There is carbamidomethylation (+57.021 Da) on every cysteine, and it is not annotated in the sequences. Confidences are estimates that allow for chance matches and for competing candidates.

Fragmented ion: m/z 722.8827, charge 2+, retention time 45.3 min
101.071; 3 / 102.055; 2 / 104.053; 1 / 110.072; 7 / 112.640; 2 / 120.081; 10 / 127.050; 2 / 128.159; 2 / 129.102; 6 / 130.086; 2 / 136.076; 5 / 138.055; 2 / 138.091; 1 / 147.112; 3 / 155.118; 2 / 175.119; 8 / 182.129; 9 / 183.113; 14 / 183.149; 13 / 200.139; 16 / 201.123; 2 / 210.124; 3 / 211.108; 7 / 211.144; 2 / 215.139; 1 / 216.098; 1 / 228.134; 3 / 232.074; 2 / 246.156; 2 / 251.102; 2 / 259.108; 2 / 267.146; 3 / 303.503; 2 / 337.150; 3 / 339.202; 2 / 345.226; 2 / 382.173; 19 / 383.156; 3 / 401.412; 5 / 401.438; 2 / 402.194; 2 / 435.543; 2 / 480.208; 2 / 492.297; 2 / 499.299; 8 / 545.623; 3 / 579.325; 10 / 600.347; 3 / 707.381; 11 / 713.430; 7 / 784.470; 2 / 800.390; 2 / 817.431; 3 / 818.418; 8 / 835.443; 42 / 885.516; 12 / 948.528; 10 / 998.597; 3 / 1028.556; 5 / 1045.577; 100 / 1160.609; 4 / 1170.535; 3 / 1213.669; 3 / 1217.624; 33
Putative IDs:
- ACSQLTAITPGIGR, 90%
Modified residues: only the fixed ones
Explained intensity: 11%
Bond coverage: 9 of 13
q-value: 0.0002
Observed mass: 1443.751 Da
Stretches of unproven order: A1-C2, S3-Q4, P10-G11, I12-G13
Peak identities:
immonium Q 101.07
y1 175.12
b2 232.07
y3 345.23
y5 499.30
y6 600.35
y7 713.43
y8 784.47
y9 885.52
y10 998.60

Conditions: Sampled organism(s): Schistosoma mansoni. The protein sample was treated with trypsin for digestion.